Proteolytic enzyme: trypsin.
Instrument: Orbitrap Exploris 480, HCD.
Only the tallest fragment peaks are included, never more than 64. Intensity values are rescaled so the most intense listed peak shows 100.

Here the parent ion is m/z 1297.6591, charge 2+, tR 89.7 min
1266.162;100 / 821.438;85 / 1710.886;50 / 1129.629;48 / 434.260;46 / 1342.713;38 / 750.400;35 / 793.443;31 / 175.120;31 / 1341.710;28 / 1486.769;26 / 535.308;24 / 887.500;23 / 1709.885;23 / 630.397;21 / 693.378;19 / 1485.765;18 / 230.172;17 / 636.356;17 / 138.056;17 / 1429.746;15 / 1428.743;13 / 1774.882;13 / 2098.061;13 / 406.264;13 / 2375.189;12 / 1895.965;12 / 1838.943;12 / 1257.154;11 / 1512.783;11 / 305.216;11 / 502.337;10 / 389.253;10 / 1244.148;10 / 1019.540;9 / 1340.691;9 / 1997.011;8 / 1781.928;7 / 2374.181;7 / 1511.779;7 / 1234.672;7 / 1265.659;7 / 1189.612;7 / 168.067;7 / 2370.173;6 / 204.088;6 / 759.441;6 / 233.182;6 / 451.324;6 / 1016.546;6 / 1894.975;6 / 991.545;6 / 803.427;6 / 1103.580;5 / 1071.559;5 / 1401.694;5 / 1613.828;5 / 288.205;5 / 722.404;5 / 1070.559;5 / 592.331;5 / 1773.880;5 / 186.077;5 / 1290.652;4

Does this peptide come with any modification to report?
Yes, specifically a TMTpro tag on the N-terminus and oxidation on M9.

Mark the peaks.
  175.120 y(1)+ +R
  288.205 y(2)+ +I
  389.253 y(3)+ +T
  502.337 y(4)+ +L
  630.397 y(5)+ +Q
  759.441 y(6)+ +E
  887.500 y(7)+ +Q
  1016.546 y(8)+ +E
  1129.629 y(9)+ +L
  1341.710 y(11)+ +PD
  1428.743 y(12)+ +S
  1773.880 y(15)+ +PTM[Oxidation]
  434.260 b(1)+ +[TMTpro]-E
  535.308 b(2)+ +T
  636.356 b(3)+ +T
  693.378 b(4)+ +G
  750.400 b(5)+ +G
  821.438 b(6)+ +A
  1019.540 b(8)+ +PT
  1511.779 y(13)-CH4SO+
  1709.885 y(15)-CH4SO+
  1894.975 y(18)-CH4SO+
  803.427 b(6)-H2O+
  1189.612 b(10)-CH4SO+
  1401.694 b(12)-CH4SO+
  406.264 a(1)+
  722.404 a(5)+
  793.443 a(6)+
  991.545 a(8)+
  1265.659 parent-CH4SO++
  305.216 intact tag
  1342.713 y(11)+ iso1
  1429.746 y(12)+ iso1
  1512.783 y(13)-CH4SO+ iso1
  1895.965 y(18)-CH4SO+ iso1

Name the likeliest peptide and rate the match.
[TMTpro]-ETTGGAPTM[Oxidation]SPDLEQEQLTIR (0.99)

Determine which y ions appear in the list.
y1, y2, y3, y4, y5, y6, y7, y8, y9, y11, y12 and y15.

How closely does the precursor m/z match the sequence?
Theoretical m/z = 1297.6506, thus error = +6.6 ppm.

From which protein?
Reticulon-3 (Rtn3, Q9ES97), residues 664 to 684.